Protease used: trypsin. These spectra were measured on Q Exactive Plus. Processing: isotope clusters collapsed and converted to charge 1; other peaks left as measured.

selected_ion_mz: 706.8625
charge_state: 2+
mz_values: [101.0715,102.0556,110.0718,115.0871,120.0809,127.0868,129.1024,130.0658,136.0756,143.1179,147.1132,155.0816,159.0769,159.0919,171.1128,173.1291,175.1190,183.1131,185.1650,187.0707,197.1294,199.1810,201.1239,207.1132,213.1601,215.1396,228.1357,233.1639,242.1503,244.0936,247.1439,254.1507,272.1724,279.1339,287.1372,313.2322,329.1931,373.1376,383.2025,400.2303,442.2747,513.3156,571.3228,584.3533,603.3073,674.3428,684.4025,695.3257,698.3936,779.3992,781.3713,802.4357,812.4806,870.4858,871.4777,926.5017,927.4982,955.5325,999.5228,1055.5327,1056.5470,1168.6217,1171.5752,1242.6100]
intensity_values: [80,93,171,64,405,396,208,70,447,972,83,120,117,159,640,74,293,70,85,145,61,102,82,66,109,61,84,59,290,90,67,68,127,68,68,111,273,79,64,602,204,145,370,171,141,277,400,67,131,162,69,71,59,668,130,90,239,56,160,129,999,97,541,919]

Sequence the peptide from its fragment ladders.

The precursor at m/z 706.8625 with charge 2+ has a neutral mass of 1411.710 Da.

Reading from the C-terminal end, the y series starts at water plus a proton (19.018):
y1 175.1190: +156.1012 = R
y2 272.1724: +97.0534 = P
y3 329.1931: +57.0207 = G
y4 442.2747: +113.0816 = L/I
y5 571.3228: +129.0481 = E
y6 684.4025: +113.0797 = L/I
y7 870.4858: +186.0833 = W
y8 999.5228: +129.0370 = E
y9 1056.5470: +57.0242 = G
y10 1171.5752: +115.0282 = D
y11 1242.6100: +71.0348 = A
Step from the final y ion to the whole peptide (MH+): 170.11 = a gap (could be A + V, or G + L/I, in either order)

b ions read from the N-terminal end; the starting point is a proton (1.007):
b2 171.1128: +170.1055 = a gap (could be A + V, or G + L/I, in either order)
b3 242.1503: +71.0375 = A

So far the sequence reads [170.1055 Da]ADGEWLELGPR, with masses in place of the unread parts. I and L are not distinguished.

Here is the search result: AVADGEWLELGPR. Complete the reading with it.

170.1055 Da is AV, whose residues add up to 170.106.
The peptide's calculated mass is 1411.710 Da.

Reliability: very high
Ion assignments: immonium E at 102.0556, int GP-CO at 127.0868, a_2 at 143.1179, int GP at 155.0816, int AD-CO at 159.0769, immonium W at 159.0919, b_2 at 171.1128, y_1 at 175.1190, int AD at 187.0707, b_3 at 242.1503, int ADG at 244.0936, y_2 at 272.1724, y_3 at 329.1931, int ADGE at 373.1376, y_4 at 442.2747, y_5 at 571.3228, y_6 at 684.4025, y_7 at 870.4858, y_8 at 999.5228, y_9 at 1056.5470, y_10 at 1171.5752, y_11 at 1242.6100